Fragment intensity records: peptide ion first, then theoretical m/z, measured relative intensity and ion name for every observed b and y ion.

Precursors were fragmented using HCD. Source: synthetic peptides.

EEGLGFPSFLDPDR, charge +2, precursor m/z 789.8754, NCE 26
175.119, 40 <y1>
259.092, 30 <b2>
316.114, 90 <b3>
387.199, 220 <y3>
429.198, 20 <b4>
473.735, 100 <y8^2>
502.226, 60 <y4>
547.269, 30 <y9^2>
633.288, 80 <b6>
660.833, 20 <y12^2>
762.378, 30 <y6>
849.410, 50 <y7>
946.463, 999 <y8>
1093.531, 80 <y9>
1150.553, 290 <y10>
1192.552, 10 <b11>
1263.637, 20 <y11>
1320.658, 50 <y12>

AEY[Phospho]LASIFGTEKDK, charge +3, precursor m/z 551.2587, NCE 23
147.113, 110 <y1>
201.087, 270 <b2>
339.177, 110 <y6^2>
390.235, 60 <y3>
412.711, 699 <y7^2>
444.117, 100 <b3>
469.253, 70 <y8^2>
512.769, 70 <y9^2>
519.277, 90 <y4>
548.288, 250 <y10^2>
557.201, 80 <b4>
604.830, 200 <y11^2>
620.325, 110 <y5>
628.238, 210 <b5>
677.346, 879 <y6>
715.270, 260 <b6>
726.345, 999 <y12^2>
790.866, 90 <y13^2>
824.415, 639 <y7>
828.354, 100 <b7>

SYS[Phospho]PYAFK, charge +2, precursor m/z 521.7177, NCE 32
147.113, 490 <y1>
251.103, 549 <b2>
294.181, 460 <y2>
313.171, 200 <y5^2>
365.218, 470 <y3>
418.101, 80 <b3>
528.282, 310 <y4>
625.334, 999 <y5>
792.333, 250 <y6>